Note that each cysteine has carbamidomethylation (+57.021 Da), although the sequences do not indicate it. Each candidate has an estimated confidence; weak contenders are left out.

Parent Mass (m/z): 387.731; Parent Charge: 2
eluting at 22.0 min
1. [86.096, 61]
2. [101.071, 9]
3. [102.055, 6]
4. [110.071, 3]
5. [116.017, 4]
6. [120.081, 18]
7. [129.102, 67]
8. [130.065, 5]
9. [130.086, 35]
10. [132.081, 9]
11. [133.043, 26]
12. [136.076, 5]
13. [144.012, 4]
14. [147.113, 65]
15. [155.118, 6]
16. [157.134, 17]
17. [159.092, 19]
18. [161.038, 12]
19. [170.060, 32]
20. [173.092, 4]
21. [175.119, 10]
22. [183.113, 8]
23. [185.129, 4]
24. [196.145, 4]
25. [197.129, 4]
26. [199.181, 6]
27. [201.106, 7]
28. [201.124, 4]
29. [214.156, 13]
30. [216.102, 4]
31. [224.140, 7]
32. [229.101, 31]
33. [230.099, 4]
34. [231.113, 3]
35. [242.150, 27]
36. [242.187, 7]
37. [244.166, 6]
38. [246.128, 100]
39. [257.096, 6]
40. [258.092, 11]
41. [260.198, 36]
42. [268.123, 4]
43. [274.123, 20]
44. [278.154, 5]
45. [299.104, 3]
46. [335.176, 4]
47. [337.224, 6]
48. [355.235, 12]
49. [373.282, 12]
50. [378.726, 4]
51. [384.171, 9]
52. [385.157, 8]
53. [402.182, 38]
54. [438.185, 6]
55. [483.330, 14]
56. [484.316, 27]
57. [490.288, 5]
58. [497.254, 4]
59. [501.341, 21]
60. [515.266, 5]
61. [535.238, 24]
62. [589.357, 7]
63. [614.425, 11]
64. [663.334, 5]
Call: CLAGLLK, probability 50% / CLAGLIK, probability 50%
The sequence fits with Ile and with Leu.
Observed mass: 773.447 Da
Annotation (best match): [(246.128, "a2"), (129.102, "y1-18"), (147.113, "y1"), (86.096, "immonium L/I"), (402.182, "b4"), (260.198, "y2"), (130.086, "y1-17"), (484.316, "y5-17"), (242.150, "LAG internal"), (133.043, "a1"), (501.341, "y5"), (274.123, "b2"), (157.134, "LA-28 internal"), (355.235, "LAGL internal"), (373.282, "y3"), (614.425, "y6"), (384.171, "b4-18"), (242.187, "y2-18"), (515.266, "b5"), (185.129, "LA internal"), (378.726, "precursor-18^2+"), (497.254, "b5-18")]

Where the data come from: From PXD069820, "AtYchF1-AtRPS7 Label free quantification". The sample was prepared from Arabidopsis thaliana. Sample conditions: material: whole seedlings; time: 11 days old. enzyme=trypsin. Setup: Orbitrap Fusion Lumos, HCD.